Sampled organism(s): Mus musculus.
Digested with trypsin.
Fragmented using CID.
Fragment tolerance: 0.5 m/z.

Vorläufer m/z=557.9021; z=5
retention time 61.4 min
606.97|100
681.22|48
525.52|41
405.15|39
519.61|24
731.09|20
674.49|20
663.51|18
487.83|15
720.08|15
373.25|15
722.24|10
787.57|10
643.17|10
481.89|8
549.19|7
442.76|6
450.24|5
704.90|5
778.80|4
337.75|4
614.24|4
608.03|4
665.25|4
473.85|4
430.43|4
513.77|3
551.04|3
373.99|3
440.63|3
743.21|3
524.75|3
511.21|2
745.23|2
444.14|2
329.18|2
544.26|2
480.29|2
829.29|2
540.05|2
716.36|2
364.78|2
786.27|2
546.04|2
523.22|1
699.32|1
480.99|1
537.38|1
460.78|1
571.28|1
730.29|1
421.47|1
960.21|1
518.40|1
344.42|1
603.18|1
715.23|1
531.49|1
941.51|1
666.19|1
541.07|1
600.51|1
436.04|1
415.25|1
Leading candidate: [+229.1629]-NTNDANSC[+57.0215]QIIIPQNQVNRK[+229.1629], 99%
Modifications: a TMT 6/10/11-plex tag on the N-terminus, carbamidomethylation on C8 and a TMT 6/10/11-plex tag on K20
Precursor error: +1.2 ppm
Share of listed intensity explained: 53%
Cleavages seen: 5 of 19
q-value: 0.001
Measured neutral mass: 2784.474 Da
Peak identities: 373.25 y4 2+ or b5 2+ | 606.97 y8 2+ | 643.17 y14 3+ | 663.51 y9 2+ | 674.49 b10 2+ or b4 | 681.22 y15 3+ | 720.08 y10 2+ | 722.24 b11-H2O 2+ or b11-NH3 2+ | 731.09 b11 2+ | 745.23 b5 | 787.57 b12 2+